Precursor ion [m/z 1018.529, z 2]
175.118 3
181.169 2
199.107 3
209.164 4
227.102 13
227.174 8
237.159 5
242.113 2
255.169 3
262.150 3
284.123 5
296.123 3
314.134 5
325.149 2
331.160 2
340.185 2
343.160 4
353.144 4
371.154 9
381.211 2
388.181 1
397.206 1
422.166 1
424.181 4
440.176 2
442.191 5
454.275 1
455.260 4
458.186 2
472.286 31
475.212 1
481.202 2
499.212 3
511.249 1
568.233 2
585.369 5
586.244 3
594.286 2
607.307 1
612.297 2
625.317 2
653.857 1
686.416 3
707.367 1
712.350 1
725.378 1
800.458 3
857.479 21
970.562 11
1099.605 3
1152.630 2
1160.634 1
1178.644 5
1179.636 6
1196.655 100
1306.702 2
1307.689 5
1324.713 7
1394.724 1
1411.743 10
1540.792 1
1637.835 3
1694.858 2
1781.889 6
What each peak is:
175.118 y1 +R
262.150 y2 +S
472.286 y4 +PL
585.369 y5 +L
686.416 y6 +T
800.458 y7 +N
857.479 y8 +G
970.562 y9 +I
1099.605 y10 +E
1196.655 y11 +P
1324.713 y12 +Q
1411.743 y13 +S
1540.792 y14 +E
1637.835 y15 +P
1694.858 y16 +G
1781.889 y17 +S
255.169 b2 +[+42.0106]-LV
625.317 b6
712.350 b7 +S
454.275 y4-H2O
455.260 y4-NH3
1178.644 y11-H2O
1179.636 y11-NH3
1306.702 y12-H2O
1307.689 y12-NH3
653.857 y12-H2O 2+
1394.724 y13-NH3
237.159 b2-H2O
381.211 b4-H2O
607.307 b6-H2O
227.174 a2
199.107 int(PE-CO)
227.102 int(PE)
242.113 int(SGP)
284.123 int(GPE)
296.123 int(PES-H2O)
314.134 int(PES)
340.185 int(PEI)
371.154 int(SGPE)
397.206 int(PEIG)
442.191 int(PESQ)
511.249 int(PEIGN)
612.297 int(PEIGNT)
Likeliest peptide: [+42.0106]-LVSGPESQPEIGNTLPLSR
Match probability: 0.85
Elemental formula: C88H146N24O31; Calculated monoisotopic mass: 2035.0586 Da; Share of listed intensity explained: 87%; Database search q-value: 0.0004; From protein: Large ribosomal subunit protein uL2 (rplB, A5FMZ7); Location: 116-134; Organism: Flavobacterium johnsoniae; Neutral mass: 2035.043 Da

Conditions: The biological source of the sample is Flavobacterium johnsoniae UW101. The sample: strain: UW101; material: soluble fraction; extract: SDS-PAGE gel bands, trypsin digest. Digestion was done with trypsin. Recorded on Orbitrap Fusion Lumos.